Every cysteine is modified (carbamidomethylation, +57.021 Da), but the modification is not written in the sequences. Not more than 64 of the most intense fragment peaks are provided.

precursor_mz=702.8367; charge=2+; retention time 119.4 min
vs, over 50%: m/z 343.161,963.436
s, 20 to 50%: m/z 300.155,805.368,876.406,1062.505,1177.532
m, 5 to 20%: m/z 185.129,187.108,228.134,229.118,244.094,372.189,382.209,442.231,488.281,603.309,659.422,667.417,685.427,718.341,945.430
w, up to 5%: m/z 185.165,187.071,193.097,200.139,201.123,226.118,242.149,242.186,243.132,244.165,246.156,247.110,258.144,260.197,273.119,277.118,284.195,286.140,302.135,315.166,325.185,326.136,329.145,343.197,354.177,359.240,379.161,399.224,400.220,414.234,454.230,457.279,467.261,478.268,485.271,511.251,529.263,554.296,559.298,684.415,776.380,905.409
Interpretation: [Carbamyl]-ALDVSASDDEIAR [confident]
Calculated monoisotopic mass: 1403.6529 Da; Mass error: +4.3 ppm; Share of listed intensity explained: 72%; Protein match: Acylamino-acid-releasing enzyme (APEH, P13798); Observed mass: 1403.659 Da; Order not fixed by the main ion series: A1-L2, A12-R13
Fragment matches: 963.436 [y9], 343.161 [b3], 876.406 [y8], 805.368 [y7], 1062.505 [y10], 1177.532 [y11], 228.134 [b2], 442.231 [b4], 603.309 [y5], 488.281 [y4], 718.341 [y6], 945.430 [y9-18], 229.118 [int LD], 187.108 [int VS], 185.129 [int IA], 414.234 [a4], 511.251 [b5-18], 246.156 [y2], 359.240 [y3], 201.123 [int LD-28], 529.263 [b5], 200.139 [a2], 258.144 [int VSA], 315.166 [a3], 302.135 [int DVS], 243.132 [int EI]

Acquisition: The sample analysed here came from Homo sapiens. The peptides result from digestion with trypsin. Fragmentation type: HCD.